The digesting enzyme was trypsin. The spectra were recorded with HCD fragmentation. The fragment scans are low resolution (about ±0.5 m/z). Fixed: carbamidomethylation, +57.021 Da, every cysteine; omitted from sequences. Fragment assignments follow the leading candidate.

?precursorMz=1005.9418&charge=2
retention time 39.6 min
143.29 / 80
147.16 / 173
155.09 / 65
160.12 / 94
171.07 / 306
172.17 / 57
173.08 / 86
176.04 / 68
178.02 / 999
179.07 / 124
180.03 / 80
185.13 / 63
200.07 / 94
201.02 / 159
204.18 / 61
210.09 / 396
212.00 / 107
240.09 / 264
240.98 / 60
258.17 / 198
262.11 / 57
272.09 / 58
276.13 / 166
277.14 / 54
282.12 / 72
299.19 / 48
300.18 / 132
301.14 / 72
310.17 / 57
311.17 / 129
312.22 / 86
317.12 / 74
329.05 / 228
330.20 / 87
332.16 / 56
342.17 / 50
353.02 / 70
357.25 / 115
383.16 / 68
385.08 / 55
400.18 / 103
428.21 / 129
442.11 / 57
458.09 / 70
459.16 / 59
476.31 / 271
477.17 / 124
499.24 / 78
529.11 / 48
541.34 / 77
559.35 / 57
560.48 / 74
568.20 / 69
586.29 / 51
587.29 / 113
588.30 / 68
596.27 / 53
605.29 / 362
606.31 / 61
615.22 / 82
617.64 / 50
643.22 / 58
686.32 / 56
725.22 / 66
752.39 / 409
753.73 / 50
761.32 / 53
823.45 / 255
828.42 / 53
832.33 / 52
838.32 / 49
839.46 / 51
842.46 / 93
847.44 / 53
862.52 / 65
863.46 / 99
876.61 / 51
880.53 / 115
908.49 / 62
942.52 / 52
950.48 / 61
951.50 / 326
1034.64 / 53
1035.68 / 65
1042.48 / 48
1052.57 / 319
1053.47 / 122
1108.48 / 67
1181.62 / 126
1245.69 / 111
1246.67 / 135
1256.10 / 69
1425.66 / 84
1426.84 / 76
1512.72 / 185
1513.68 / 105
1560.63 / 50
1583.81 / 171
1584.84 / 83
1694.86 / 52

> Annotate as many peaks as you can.
y1+: 147.16
y2+: 276.13
y4+: 476.31
y5+: 605.29
y6+: 752.39
y7+: 880.53
y8+: 951.50
y9+: 1052.57
y10+: 1181.62
y12+: 1425.66
y13+: 1512.72
y14+: 1583.81
b2+: 171.07
b3+: 300.18
b4+: 428.21
b5+: 499.24
b6+: 586.29
y2-H2O+: 258.17
y5-H2O+: 587.29
y7-H2O+: 862.52
y7-NH3+: 863.46
y9-H2O+: 1034.64
b3-H2O+: 282.12
b9-NH3+: 942.52
b10-H2O+: 1042.48
a2+: 143.29
a4+: 400.18
y5+ isotope: 606.31
y9+ isotope: 1053.47
y12+ isotope: 1426.84
y13+ isotope: 1513.68
y14+ isotope: 1584.84

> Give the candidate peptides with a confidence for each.
VAEQASDEETAQFEAEEK (prob. 0.99)